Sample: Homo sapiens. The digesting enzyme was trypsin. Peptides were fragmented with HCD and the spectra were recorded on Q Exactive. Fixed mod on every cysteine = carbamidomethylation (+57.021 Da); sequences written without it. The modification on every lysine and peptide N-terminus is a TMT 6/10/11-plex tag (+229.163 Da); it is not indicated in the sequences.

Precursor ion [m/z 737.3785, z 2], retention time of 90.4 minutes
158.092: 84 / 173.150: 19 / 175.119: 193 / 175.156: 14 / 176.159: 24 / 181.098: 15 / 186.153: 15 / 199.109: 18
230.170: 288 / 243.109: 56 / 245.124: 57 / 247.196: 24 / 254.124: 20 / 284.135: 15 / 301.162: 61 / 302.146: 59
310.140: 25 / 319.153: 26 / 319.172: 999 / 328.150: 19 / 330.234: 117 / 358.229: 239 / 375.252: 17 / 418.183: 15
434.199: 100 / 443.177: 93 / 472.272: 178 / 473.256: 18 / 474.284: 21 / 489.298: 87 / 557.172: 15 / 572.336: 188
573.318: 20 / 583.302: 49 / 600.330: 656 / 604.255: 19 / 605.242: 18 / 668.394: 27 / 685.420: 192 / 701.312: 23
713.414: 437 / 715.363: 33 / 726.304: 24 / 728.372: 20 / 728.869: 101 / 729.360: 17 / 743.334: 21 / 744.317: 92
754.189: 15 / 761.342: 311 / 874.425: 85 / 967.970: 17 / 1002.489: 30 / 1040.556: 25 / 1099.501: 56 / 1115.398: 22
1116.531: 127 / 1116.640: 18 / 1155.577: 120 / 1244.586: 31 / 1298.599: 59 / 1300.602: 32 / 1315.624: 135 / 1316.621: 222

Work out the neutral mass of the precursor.
From (m/z − 1.00728) × 2 we get 1472.742 Da.

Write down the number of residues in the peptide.
Peptide length = 11 residues.

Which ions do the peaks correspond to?
- y3, 319.172
- b3, 600.330
- b4, 713.414
- y7, 761.342
- intact tag, 230.170
- b1, 358.229
- y1, 175.119
- a4, 685.420
- a3, 572.336
- b2, 472.272
- y10, 1116.531
- b8, 1155.577
- a1, 330.234
- parent-NH3^2, 728.869
- y4, 434.199
- internal-PTED, 443.177
- y7-NH3, 744.317
- y8, 874.425
- y1-NH3, 158.092
- y3-H2O, 301.162
- y3-NH3, 302.146
- y2-NH3, 245.124
- internal-NQ, 243.109
- y10-NH3, 1099.501
- b3-NH3, 583.302
- y9, 1002.489
- internal-PTE-H2O, 310.140
- b7, 1040.556
- y7-H2O, 743.334
- parent-H2O^2, 728.372
- internal-PTE, 328.150
- internal-PT, 199.109
- internal-PT-H2O, 181.098

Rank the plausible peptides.
QNQIPTEDGSR (near certain)

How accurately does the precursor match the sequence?
The expected m/z is 737.3784, making the error +0.2 ppm.

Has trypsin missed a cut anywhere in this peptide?
It has none.

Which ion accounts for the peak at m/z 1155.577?
m/z 1155.577 is labelled b8, which refers to the first 8 residues (QNQIPTED), charge 1+.